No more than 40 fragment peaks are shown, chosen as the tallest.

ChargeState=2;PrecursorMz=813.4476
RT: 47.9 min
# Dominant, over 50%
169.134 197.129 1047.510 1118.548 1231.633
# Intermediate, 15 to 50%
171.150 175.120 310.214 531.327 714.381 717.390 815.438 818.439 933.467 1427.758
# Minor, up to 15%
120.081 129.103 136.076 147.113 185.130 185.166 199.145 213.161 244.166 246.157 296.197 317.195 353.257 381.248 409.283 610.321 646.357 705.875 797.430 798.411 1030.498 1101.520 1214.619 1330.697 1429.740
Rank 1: VVPVLANDTADTLAAR
Reliability: high
Lower-ranked matches: none
Error: +1.4 ppm
Explained intensity: 86%
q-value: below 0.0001
Neutral mass: 1624.881 Da
Residues whose order the peaks leave open: T12-L13
Annotated peaks: 169.13 -> internal VP-28 | 171.15 -> a2 | 175.12 -> y1 | 185.13 -> internal LA | 185.17 -> internal VL-28 | 197.13 -> internal VP | 199.15 -> b2 | 213.16 -> internal VL | 246.16 -> y2 | 296.20 -> b3 | 310.21 -> internal PVL | 317.20 -> y3 | 381.25 -> internal PVLA | 409.28 -> internal VPVL | 531.33 -> y5 | 610.32 -> internal PVLAND | 646.36 -> y6 | 714.38 -> y14^2 | 717.39 -> y7 | 818.44 -> y8 | 933.47 -> y9 | 1047.51 -> y10 | 1101.52 -> y11-17 | 1118.55 -> y11 | 1231.63 -> y12 | 1330.70 -> y13 | 1427.76 -> y14

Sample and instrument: The proteins underwent trypsin digestion. The peptide ions were fragmented by HCD.